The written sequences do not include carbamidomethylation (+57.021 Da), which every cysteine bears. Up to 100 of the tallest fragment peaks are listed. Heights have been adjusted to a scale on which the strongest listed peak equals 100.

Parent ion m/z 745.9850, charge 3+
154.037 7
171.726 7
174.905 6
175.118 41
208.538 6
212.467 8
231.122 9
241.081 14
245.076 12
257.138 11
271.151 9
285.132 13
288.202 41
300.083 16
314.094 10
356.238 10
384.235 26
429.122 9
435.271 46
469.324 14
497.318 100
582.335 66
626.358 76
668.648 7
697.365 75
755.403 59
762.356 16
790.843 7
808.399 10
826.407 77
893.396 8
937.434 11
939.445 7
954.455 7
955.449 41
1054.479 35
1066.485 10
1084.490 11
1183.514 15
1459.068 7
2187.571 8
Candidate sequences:
* RNLLEEDS(+79.97)DEEEDFFLR: 0.99
Mods: phosphorylation on S8 | Formula: C92H139N24O39P | Intensity explained: 82% | Bond coverage: 13 of 16 | Order not shown by the fragments: R1-N2, D7-D9
Assignments: 175.118 -> y1; 288.202 -> y2; 435.271 -> y3; 582.335 -> y4; 697.365 -> y5; 826.407 -> y6; 955.449 -> y7; 1084.490 -> y8; 271.151 -> b2; 384.235 -> b3; 497.318 -> b4; 626.358 -> b5; 755.403 -> b6; 808.399 -> y6-H2O; 937.434 -> y7-H2O; 1066.485 -> y8-H2O; 939.445 -> b8-H3PO4; 1054.479 -> b9-H3PO4; 1183.514 -> b10-H3PO4; 356.238 -> a3; 469.324 -> a4; 245.076 -> internal ED

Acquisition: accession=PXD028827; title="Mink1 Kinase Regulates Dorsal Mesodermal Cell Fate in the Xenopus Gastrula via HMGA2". Sample species: Xenopus tropicalis. Instrument: LTQ Orbitrap Elite.